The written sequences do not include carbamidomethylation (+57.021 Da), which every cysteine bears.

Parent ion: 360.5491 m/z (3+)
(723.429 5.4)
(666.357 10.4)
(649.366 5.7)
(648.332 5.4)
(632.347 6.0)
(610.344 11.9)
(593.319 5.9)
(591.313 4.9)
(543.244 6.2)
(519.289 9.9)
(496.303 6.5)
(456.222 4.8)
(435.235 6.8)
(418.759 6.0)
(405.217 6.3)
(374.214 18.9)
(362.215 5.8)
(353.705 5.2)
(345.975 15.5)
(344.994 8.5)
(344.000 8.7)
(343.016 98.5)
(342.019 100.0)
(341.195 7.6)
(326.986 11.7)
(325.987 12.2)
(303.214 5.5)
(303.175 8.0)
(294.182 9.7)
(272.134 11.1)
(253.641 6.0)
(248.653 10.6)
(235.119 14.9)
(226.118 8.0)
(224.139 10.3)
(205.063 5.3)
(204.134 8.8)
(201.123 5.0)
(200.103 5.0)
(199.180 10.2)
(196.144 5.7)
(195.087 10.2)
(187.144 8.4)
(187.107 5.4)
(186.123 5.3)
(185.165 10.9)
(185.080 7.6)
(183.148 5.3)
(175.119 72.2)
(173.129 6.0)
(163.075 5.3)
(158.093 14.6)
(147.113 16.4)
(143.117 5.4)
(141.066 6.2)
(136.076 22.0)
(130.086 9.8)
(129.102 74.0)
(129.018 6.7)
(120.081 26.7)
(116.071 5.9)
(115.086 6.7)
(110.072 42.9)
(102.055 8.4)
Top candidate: DKLINHAIR
Reliability: 0.98
PTMs: none | Formula: C47H82N16O13 | Calculated monoisotopic mass: 1078.6247 Da | Share of listed intensity explained: 22% | Protein's organism: Vibrio cholerae | Order not shown by the fragments: D1-K2, H6-I8
Peak identities: 110.072 is imm. H; 158.093 is y1-NH3; 175.119 is y1; 226.118 is b2-H2O; 248.653 is y4++; 353.705 is y6-NH3++; 362.215 is y6++; 418.759 is y7++; 496.303 is y4; 593.319 is y5-NH3; 610.344 is y5; 723.429 is y6

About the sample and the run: Sample species: Vibrio cholerae O1 biovar El Tor str. N16961. Membrane fractions of Vibrio cholerae wild type, a glpG deletion mutant and an rssP insertion mutant were compared by label-free proteomics. The aim was to find proteins that need the rhomboid proteases GlpG or RssP for membrane localization. Digestion: trypsin. Which instrument? Orbitrap Fusion Lumos.